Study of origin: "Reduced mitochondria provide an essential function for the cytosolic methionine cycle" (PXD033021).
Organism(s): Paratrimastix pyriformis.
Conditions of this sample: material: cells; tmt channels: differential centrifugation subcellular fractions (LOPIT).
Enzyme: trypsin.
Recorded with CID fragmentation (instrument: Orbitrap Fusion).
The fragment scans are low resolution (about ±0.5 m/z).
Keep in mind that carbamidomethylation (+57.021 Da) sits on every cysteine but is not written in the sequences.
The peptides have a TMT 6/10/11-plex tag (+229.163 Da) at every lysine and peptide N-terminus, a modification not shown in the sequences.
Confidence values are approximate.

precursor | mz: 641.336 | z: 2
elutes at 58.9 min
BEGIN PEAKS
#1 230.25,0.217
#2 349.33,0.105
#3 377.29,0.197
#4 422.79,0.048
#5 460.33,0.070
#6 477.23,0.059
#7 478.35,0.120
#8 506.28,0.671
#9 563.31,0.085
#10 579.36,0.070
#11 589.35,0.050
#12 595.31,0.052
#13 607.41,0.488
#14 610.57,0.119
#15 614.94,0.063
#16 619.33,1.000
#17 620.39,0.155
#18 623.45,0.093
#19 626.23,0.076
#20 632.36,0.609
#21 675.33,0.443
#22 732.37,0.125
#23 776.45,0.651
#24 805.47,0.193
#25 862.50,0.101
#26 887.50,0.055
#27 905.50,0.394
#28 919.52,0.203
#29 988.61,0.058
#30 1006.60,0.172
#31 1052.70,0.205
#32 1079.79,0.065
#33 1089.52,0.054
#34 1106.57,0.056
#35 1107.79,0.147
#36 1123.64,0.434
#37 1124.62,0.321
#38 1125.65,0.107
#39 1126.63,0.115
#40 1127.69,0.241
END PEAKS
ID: FETPTGGSTR
Conf.: near certain
Other possibilities: nothing close
Mods: only the fixed ones; Calculated mass: 1280.6564 Da; Share of listed intensity explained: 59%; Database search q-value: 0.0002; Protein match: Membrane-associated protein (PAPYR_1043, A0ABQ8UVC9); Precursor neutral mass: 1280.657 Da; Order taken from the database: P4-T5, T9-R10
Peak identities:
y5	477.23
y7	675.33
y8	776.45
y9	905.50
b1	377.29
b2	506.28
b3	607.41
b5	805.47
b6	862.50
b7	919.52
b8	1006.60
y5-NH3	460.33
y5-H2O^2	230.25
y9-H2O	887.50
b3-H2O	589.35
b8-H2O	988.61
b9-H2O	1089.52
a1	349.33
a2	478.35
a3	579.36
p-H2O^2	632.36